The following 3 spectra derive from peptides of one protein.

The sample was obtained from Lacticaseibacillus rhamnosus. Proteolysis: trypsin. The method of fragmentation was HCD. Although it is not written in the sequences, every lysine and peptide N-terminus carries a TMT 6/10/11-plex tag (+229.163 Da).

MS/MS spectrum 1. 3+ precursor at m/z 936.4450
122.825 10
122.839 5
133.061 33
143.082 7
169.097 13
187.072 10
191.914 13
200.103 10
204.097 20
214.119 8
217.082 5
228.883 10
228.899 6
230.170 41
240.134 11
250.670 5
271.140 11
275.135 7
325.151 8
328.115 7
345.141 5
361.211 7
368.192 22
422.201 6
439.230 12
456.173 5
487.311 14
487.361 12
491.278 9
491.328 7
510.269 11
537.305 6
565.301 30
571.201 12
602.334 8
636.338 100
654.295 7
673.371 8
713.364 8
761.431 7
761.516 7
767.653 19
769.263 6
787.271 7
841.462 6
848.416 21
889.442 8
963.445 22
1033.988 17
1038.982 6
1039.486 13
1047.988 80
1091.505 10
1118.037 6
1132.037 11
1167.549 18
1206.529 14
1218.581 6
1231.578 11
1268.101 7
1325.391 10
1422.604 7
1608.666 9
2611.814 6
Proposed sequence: MGFAPDDQDTDADEKPAAQAAAN
Confidence: very high
Assigned peaks: b4 = 636.34, b15 2+ = 1047.99, intact tag = 230.17, y1 = 133.06, b3 = 565.30, PAAQ internal = 368.19, b7 = 963.45, b6 = 848.42, y2 = 204.10, b18 2+ = 1167.55, EK internal = 487.31, b9 = 1206.53, AP internal = 169.10, b15-H2O 2+ isotope = 1039.49, PDDQD internal = 571.20, PAAQA internal = 439.23, PAA internal = 240.13, b19 2+ = 1231.58, AAQ internal = 271.14, b17 2+ = 1132.04, PAAQAA internal = 510.27, b8 = 1091.51, y2-NH3 = 187.07, AQ internal = 200.10, b13 = 1608.67, DEK internal = 602.33, ADEK internal = 673.37, y8 = 713.36, AAA internal = 214.12, AA internal = 143.08, b1 = 361.21, b11 = 1422.60, PDD internal = 328.12, y3 = 275.14, b15-H2O 2+ = 1038.98, a3 = 537.31, QDT internal = 345.14, PDDQ internal = 456.17, DT internal = 217.08

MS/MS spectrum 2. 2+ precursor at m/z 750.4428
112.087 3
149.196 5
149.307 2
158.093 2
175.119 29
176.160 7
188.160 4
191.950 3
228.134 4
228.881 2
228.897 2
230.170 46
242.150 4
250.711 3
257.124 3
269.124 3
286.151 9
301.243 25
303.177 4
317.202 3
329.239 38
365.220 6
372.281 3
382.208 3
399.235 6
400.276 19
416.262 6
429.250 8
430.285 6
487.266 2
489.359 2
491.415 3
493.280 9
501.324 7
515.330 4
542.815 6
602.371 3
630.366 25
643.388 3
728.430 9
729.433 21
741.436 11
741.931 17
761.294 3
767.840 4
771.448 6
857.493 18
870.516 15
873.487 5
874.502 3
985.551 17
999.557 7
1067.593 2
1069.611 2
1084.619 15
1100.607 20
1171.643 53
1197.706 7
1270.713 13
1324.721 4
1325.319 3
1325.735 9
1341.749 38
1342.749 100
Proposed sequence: VATEVQQVLQR
Confidence: very high
Assigned peaks: y10 = 1171.64, intact tag = 230.17, b1 = 329.24, y1 = 175.12, a1 = 301.24, b4 = 630.37, b5 = 729.43, y9 = 1100.61, b2 = 400.28, b6 = 857.49, b7 = 985.55, precursor-NH3 2+ = 741.93, b8 = 1084.62, y7 = 870.52, precursor-H2O 2+ = 741.44, y2-NH3 = 286.15, b9 = 1197.71, b3 = 501.32, y8 = 999.56, y6 = 771.45, y3 = 416.26, y3-NH3 = 399.24, y2 = 303.18, VQ internal = 228.13, LQ internal = 242.15, y4 = 515.33, QQ internal = 257.12, y5 = 643.39, a4 = 602.37, a2 = 372.28, imm(R-NH3) = 112.09, y1-NH3 = 158.09, b8-NH3 = 1067.59

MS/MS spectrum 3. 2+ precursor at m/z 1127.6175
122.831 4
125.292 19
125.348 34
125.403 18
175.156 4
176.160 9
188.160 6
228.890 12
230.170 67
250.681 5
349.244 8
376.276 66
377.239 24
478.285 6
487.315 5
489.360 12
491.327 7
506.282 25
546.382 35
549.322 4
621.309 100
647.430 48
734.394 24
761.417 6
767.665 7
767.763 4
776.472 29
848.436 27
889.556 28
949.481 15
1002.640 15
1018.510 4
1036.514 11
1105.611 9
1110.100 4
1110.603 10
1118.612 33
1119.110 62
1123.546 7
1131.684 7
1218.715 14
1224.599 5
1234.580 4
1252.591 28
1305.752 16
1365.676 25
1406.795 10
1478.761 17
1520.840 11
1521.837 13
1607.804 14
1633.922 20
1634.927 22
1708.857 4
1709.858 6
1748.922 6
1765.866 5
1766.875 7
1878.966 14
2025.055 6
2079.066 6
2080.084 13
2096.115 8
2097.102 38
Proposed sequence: FEDLNTSSEILETGIK
Confidence: very high
Assigned peaks: b3 = 621.31, intact tag = 230.17, y1 = 376.28, precursor-NH3 2+ = 1119.11, y4 = 647.43, y3 = 546.38, precursor-H2O 2+ = 1118.61, y5 = 776.47, b9 = 1252.59, y6 = 889.56, b5 = 848.44, b2 = 506.28, b10 = 1365.68, b1 = 377.24, b4 = 734.39, y13 isotope = 1634.93, y13 = 1633.92, b11 = 1478.76, y10 = 1305.75, y7 = 1002.64, b6 = 949.48, b12 = 1607.80, b15 = 1878.97, y9 = 1218.72, y12 isotope = 1521.84, y2 = 489.36, y12 = 1520.84, b7 = 1036.51, y11 = 1406.80, a1 = 349.24, b14 isotope = 1766.88, b8 = 1123.55, y8 = 1131.68, b13 isotope = 1709.86, a2 = 478.29, a9 = 1224.60, b14 = 1765.87, b13 = 1708.86, b9-H2O = 1234.58, b7-H2O = 1018.51

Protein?
ATP synthase subunit beta (atpD, A0A171J9P8).

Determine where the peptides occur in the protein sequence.
FEDLNTSSEILETGIK (122-137), VATEVQQVLQR (363-373), MGFAPDDQDTDADEKPAAQAAAN (466-488).

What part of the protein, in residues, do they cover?
Coverage by residue: 50 of 488 (10%).